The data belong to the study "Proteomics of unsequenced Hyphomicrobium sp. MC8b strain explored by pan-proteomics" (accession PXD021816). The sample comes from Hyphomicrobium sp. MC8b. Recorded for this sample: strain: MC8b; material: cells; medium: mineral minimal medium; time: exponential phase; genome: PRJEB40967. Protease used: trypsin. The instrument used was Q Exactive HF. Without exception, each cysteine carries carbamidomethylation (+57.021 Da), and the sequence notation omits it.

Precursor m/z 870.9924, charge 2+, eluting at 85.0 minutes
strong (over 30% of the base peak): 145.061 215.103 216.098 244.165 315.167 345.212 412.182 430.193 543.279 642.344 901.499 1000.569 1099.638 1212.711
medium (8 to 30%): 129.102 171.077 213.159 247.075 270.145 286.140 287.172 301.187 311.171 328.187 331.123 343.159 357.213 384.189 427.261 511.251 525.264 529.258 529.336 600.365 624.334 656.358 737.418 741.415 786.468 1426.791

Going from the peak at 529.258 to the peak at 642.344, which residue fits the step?
Between the peaks lies a gap of 113.086, matching leucine or isoleucine (L/I), for which the residue mass is 113.084.

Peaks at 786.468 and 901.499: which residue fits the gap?
A difference of 115.031 is observed; it matches aspartate (D), residue mass 115.027.

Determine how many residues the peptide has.
Number of residues: 18.

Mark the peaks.
216.098 → b3+
430.193 → b5+
1000.569 → y10+
1099.638 → y11+
244.165 → y2+
1212.711 → y12+
412.182 → b5-H2O+
345.212 → y3+
642.344 → b7+
901.499 → y9+
315.167 → b4+
145.061 → b2+
215.103 → internal VD
287.172 → a4+
129.102 → y1-H2O+
529.336 → y5+
600.365 → y6+
328.187 → y3-NH3+
786.468 → y8+
511.251 → b6-H2O+
529.258 → b6+
1426.791 → y14+
741.415 → b8+
286.140 → internal AVD
624.334 → b7-H2O+
213.159 → internal VL
343.159 → internal GAVD
357.213 → internal AALT

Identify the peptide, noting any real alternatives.
1) SGAVDVLVVDSVAALTPK - 99%